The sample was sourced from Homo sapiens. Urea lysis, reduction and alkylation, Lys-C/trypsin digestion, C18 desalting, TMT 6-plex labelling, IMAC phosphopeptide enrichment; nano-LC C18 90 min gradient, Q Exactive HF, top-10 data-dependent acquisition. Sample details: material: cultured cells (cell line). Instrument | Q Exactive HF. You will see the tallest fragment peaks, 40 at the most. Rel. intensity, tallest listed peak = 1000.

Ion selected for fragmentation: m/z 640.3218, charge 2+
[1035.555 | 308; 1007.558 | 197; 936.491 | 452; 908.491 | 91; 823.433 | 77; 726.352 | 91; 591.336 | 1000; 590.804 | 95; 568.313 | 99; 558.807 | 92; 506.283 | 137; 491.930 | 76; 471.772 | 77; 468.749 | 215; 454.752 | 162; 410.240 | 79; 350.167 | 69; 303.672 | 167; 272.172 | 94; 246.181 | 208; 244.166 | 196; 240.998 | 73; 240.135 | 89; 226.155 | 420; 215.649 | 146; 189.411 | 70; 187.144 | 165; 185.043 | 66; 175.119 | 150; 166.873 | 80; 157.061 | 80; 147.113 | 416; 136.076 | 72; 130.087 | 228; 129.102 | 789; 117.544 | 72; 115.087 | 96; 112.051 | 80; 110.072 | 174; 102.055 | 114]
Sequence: no confident match